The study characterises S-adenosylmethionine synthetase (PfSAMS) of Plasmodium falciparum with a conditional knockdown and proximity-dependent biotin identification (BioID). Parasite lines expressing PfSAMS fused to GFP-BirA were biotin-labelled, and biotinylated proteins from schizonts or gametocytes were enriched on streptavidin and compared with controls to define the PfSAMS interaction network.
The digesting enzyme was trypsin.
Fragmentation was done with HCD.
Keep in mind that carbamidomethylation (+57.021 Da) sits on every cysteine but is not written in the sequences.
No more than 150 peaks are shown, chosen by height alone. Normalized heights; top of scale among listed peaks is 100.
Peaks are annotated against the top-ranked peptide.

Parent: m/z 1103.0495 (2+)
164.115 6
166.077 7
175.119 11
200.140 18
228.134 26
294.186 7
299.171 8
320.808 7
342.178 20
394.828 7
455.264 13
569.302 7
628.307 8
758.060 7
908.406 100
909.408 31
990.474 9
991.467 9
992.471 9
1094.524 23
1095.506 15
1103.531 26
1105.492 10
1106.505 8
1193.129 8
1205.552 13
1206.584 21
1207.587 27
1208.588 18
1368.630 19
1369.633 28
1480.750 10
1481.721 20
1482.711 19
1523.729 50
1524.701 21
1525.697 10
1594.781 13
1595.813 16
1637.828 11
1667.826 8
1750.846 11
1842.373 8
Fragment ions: y1 +R = 175.119; y7 = 908.406; y9 +SV = 1094.524; y10 +I = 1207.587; y13 +GCV = 1523.729; y15 +NI = 1750.846; b2 +NI = 228.134; b3 +N = 342.178; b4 +L = 455.264; b5 +N = 569.302; a2 = 200.140; y7 isotope = 909.408; y10 isotope = 1208.588
Possible peptides: {"NINLNIGCVISVPCNFSQR": "99%"}
Elemental formula: C93H153N29O29S2
Monoisotopic mass: 2204.0830 Da
Mass error: +0.6 ppm
Explained intensity: 49%
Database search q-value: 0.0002
Observed mass: 2204.084 Da
Stretches of unproven order: N1-I2, G7-V9, S11-V12, P13-Q18